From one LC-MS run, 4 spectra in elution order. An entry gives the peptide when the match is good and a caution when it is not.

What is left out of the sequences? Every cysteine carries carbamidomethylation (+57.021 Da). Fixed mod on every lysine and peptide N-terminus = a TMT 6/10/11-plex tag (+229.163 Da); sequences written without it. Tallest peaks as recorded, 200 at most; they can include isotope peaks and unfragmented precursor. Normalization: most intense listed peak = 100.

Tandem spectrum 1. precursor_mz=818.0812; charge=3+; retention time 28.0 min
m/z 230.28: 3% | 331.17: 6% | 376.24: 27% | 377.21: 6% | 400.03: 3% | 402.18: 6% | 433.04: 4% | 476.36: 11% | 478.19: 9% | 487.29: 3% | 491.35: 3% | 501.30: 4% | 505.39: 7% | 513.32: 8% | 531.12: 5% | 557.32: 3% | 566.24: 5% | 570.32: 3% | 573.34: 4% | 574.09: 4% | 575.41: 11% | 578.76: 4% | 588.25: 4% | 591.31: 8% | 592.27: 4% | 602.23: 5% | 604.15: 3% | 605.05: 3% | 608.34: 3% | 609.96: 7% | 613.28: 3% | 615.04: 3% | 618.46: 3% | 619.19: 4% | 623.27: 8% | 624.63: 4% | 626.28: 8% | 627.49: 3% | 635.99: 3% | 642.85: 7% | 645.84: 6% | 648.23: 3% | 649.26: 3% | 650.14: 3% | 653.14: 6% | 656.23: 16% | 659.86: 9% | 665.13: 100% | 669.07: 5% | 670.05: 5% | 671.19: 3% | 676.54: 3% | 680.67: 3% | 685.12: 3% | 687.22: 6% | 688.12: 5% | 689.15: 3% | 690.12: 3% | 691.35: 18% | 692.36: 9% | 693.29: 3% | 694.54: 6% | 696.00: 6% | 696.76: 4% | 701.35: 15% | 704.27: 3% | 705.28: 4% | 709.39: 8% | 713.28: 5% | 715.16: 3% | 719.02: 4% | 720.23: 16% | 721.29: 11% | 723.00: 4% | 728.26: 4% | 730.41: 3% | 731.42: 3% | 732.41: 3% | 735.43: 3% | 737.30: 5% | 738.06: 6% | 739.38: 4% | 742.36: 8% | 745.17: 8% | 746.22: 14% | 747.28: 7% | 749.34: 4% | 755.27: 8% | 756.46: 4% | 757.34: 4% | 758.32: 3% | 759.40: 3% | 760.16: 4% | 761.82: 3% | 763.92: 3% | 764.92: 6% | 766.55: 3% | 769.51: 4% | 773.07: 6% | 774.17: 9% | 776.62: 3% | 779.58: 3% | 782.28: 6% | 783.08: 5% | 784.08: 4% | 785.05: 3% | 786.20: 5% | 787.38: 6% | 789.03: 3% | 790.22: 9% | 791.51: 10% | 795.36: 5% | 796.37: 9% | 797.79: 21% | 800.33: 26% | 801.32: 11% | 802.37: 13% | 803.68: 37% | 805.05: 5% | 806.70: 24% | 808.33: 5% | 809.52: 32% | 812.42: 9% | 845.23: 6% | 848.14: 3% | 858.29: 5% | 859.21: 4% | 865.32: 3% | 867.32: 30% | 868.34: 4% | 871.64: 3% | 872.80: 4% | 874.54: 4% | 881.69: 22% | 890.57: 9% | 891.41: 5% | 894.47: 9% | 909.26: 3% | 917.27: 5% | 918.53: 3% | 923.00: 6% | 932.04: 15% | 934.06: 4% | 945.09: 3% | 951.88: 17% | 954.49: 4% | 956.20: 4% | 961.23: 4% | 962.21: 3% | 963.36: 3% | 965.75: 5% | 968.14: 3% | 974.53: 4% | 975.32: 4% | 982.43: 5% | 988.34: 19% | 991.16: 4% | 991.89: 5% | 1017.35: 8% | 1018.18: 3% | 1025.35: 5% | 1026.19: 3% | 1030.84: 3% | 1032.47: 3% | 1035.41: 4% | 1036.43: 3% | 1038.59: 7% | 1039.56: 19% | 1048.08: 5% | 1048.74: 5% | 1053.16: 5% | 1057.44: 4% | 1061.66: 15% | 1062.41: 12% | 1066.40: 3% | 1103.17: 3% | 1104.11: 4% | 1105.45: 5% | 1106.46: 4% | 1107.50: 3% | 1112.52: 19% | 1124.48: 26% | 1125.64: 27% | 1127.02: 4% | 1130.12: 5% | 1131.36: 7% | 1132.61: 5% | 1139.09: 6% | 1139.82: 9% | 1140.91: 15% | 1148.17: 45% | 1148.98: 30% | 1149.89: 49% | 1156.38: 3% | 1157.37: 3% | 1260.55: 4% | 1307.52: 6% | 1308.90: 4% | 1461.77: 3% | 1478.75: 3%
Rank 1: TFLETSTDTAVTNEWEK with a sodium ion in place of a proton (+21.982 Da); the site is not settled
Certainty: highly likely, 90%
Close rivals: n/a
Ion assignments: [(665.13, "y(9)++"), (867.32, "y(13)++"), (376.24, "y(1)"), (1124.48, "b(8)"), (881.69, "b(14)++"), (988.34, "y(15)++"), (691.35, "y(3)"), (720.23, "b(4)"), (1061.66, "y(16)++"), (478.19, "b(2)"), (812.42, "precursor-H2O+++"), (692.36, "y(3) iso1"), (890.57, "b(6)-H2O"), (591.31, "b(3)"), (331.17, "b(1)"), (377.21, "y(1) iso1"), (891.41, "b(6)-H2O iso1"), (1057.44, "y(6)"), (592.27, "b(3) iso1")]

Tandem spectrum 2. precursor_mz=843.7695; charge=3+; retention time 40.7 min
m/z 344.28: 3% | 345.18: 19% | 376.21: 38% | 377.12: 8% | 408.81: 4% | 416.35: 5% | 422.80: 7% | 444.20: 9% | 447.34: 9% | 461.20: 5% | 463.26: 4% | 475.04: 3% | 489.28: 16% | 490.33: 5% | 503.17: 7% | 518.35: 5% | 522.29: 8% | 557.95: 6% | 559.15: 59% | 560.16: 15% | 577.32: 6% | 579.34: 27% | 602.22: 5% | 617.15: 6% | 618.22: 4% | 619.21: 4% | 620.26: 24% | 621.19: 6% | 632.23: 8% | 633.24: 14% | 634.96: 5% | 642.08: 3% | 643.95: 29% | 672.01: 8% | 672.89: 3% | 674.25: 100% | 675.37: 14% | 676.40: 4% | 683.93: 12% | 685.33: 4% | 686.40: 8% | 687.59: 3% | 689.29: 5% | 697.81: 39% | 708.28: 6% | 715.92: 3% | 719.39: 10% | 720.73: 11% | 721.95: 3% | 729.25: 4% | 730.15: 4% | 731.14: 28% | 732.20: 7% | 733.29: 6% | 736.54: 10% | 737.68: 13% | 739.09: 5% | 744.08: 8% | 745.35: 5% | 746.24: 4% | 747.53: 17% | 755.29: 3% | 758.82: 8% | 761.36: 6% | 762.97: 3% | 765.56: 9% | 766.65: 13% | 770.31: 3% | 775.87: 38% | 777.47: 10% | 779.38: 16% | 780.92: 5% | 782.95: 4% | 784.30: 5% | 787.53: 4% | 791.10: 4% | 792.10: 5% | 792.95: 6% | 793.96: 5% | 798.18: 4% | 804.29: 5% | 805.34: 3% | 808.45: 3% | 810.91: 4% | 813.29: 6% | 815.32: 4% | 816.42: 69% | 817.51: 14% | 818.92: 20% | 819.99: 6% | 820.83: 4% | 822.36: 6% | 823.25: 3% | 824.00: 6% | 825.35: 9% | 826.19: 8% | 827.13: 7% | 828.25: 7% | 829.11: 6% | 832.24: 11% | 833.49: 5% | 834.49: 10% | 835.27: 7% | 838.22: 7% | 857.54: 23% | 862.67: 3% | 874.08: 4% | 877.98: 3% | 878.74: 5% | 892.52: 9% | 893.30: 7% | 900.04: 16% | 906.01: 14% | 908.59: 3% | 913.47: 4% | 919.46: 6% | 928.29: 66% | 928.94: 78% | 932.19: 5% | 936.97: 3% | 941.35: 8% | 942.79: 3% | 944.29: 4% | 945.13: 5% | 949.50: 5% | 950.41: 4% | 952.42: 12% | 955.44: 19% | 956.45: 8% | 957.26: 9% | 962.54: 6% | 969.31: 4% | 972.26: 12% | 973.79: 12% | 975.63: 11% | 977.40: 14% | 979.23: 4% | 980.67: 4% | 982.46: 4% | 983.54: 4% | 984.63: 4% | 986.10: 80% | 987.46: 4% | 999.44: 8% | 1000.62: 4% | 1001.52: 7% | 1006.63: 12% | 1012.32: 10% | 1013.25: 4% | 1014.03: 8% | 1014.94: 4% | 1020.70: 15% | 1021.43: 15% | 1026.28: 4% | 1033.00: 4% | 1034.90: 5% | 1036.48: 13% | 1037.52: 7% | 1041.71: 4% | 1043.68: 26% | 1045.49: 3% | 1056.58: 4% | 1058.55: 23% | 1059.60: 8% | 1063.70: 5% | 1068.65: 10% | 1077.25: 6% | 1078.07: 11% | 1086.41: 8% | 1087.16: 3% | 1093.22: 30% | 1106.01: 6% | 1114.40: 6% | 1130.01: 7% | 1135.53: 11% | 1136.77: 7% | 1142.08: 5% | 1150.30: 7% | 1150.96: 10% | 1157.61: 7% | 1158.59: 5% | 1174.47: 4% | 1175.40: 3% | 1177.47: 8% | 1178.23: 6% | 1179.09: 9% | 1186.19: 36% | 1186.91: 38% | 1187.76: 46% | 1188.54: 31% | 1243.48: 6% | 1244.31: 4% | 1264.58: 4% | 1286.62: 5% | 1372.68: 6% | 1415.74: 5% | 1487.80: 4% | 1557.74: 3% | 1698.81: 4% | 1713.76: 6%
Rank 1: no confident match

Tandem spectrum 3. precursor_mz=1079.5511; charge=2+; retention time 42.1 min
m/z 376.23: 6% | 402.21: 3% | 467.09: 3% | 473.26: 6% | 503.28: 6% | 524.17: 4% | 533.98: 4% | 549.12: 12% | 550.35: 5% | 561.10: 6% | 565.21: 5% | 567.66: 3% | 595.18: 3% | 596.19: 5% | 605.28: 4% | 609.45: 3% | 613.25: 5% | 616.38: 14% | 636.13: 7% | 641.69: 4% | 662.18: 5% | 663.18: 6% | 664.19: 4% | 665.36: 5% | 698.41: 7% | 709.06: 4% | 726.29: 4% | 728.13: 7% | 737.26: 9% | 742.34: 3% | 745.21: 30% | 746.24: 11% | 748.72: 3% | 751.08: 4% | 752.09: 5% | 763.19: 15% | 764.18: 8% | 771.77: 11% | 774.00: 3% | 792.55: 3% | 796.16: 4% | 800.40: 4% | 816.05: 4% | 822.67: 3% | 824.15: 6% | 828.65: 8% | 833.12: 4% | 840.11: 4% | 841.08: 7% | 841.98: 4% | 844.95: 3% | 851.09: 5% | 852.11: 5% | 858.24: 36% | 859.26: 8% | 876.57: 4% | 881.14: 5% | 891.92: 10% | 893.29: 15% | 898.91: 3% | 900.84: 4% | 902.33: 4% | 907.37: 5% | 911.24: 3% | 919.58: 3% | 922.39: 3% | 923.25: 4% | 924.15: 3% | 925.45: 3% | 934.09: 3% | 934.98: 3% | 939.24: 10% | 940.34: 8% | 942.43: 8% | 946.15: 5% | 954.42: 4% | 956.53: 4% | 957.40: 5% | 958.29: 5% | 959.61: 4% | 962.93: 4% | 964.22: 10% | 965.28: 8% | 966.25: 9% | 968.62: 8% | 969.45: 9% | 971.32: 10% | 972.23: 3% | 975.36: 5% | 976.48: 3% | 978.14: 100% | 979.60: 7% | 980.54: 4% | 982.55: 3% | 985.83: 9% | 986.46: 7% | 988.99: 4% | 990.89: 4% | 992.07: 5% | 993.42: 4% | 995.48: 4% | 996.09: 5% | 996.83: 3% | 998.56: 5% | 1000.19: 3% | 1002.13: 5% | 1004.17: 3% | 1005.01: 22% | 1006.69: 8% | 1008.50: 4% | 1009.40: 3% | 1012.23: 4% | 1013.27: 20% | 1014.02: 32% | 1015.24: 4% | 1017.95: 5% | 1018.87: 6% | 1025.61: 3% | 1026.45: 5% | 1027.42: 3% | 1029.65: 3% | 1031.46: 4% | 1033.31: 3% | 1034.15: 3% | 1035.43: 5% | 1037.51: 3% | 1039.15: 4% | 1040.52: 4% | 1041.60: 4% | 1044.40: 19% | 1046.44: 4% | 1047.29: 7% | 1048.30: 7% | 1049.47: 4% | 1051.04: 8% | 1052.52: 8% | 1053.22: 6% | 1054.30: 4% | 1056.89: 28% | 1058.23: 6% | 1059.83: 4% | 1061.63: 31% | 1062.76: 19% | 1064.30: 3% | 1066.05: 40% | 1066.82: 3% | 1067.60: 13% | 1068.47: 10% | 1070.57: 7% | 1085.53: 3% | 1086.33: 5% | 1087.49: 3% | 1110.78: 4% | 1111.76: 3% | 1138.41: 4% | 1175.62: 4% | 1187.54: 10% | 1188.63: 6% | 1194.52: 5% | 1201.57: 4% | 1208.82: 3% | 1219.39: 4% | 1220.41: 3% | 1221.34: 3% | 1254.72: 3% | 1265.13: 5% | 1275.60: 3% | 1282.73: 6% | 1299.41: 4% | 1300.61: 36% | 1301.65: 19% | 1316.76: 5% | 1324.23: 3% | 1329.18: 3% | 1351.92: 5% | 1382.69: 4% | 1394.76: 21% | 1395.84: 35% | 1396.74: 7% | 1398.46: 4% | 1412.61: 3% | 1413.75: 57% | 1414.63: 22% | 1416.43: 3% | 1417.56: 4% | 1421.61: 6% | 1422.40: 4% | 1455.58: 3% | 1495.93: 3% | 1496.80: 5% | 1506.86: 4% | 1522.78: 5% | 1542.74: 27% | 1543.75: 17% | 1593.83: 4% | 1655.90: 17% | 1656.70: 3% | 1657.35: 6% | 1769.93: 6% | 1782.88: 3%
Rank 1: ATYATSDFTLLELNNAAN
Certainty: almost certain, 99%
Close rivals: n/a
Ion assignments: [(1413.75, "b(11)"), (1300.61, "b(10)"), (858.24, "y(8)"), (1395.84, "b(11)-H2O"), (745.21, "y(7)"), (1542.74, "b(12)"), (1414.63, "b(11) iso1"), (1301.65, "b(10) iso1"), (1543.75, "b(12) iso1"), (1655.90, "b(13)"), (616.38, "y(6)"), (746.24, "y(7) iso1"), (1187.54, "b(9)"), (971.32, "y(9)"), (939.24, "b(7)"), (737.26, "b(5)"), (859.26, "y(8) iso1"), (1396.74, "b(11)-H2O iso1"), (1188.63, "b(9) iso1"), (1769.93, "b(14)"), (503.28, "y(5)"), (1421.61, "y(13)"), (565.21, "b(3)"), (1522.78, "y(14)"), (1593.83, "y(15)"), (972.23, "y(9) iso1"), (402.21, "b(2)")]

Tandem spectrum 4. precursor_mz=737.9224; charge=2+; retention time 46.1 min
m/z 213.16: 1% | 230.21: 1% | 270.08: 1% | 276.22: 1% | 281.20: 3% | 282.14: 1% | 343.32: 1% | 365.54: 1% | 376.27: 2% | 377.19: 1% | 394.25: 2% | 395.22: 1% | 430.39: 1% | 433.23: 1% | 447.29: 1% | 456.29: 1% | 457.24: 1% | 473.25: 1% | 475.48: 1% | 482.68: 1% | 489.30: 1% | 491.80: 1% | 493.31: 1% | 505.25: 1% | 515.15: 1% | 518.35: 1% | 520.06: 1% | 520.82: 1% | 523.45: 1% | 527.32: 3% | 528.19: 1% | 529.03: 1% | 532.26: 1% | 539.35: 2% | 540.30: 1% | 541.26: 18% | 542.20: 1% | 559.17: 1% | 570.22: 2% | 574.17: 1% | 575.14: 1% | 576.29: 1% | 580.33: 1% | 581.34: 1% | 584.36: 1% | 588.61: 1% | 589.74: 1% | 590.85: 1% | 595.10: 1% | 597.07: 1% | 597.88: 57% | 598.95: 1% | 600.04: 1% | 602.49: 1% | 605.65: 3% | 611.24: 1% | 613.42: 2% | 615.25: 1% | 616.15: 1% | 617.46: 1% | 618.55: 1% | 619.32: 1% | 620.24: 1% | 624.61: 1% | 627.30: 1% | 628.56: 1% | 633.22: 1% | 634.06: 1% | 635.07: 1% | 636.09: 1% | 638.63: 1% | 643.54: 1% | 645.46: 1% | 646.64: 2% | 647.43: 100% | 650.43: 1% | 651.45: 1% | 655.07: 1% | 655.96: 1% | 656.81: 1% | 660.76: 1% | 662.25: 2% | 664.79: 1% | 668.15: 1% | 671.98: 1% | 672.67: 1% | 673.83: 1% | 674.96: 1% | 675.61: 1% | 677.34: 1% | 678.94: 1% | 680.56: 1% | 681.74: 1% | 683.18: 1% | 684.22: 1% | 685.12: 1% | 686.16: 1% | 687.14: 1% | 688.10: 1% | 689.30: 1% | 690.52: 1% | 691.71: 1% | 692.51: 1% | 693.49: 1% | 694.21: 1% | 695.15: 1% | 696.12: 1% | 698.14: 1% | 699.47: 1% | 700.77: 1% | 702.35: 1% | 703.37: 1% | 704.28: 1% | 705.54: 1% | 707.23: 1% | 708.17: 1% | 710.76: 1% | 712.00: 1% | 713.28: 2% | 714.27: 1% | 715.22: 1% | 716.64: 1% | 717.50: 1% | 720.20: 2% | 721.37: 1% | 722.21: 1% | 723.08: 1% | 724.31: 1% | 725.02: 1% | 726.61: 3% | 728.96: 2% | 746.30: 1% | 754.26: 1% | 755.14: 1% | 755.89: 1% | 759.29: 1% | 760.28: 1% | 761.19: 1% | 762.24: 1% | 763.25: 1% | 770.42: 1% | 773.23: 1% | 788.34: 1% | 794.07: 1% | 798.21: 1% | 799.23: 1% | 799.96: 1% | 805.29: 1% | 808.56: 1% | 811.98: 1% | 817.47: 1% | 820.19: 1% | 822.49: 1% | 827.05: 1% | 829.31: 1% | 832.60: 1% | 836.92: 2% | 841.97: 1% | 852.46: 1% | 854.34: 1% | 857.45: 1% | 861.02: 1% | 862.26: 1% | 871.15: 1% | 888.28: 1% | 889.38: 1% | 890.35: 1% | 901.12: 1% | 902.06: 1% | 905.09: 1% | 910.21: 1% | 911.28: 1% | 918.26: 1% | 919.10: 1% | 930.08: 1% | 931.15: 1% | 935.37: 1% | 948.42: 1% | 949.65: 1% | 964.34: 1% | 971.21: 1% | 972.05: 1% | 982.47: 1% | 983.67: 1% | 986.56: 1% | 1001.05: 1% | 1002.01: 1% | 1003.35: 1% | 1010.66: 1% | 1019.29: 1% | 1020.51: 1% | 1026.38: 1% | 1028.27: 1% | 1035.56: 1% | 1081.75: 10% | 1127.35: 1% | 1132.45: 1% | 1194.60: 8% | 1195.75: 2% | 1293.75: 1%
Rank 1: LLAGEGPDVLVY
Certainty: highly likely, 90%
Close rivals: n/a
Ion assignments: [(1081.75, "b(9)"), (1194.60, "b(10)"), (527.32, "b(3)"), (281.20, "y(2)"), (1195.75, "b(10) iso1"), (376.27, "y(3)-H2O"), (713.28, "b(5)"), (728.96, "precursor-H2O++"), (394.25, "y(3)"), (714.27, "b(5) iso1"), (377.19, "y(3)-H2O iso1"), (528.19, "b(3) iso1"), (395.22, "y(3) iso1")]

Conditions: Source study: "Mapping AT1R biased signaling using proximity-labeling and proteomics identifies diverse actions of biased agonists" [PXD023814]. The sample originates from Homo sapiens. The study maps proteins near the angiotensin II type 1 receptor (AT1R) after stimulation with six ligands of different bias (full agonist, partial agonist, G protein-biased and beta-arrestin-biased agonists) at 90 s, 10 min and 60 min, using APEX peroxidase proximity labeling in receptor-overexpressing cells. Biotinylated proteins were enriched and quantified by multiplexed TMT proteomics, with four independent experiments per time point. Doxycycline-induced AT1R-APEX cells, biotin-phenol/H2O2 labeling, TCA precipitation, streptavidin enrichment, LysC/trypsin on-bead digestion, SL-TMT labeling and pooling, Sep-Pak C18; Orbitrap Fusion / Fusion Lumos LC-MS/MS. The sample: material: cells (streptavidin-enriched proximity-labeled proteins); genotype: doxycycline-inducible AT1R-APEX overexpression; extract: biotin-streptavidin enrichment; method: TMT multiplexed labeling, Orbitrap. The sample was digested using trypsin. Fragmented by CID. Fragment tolerance: 0.5 m/z.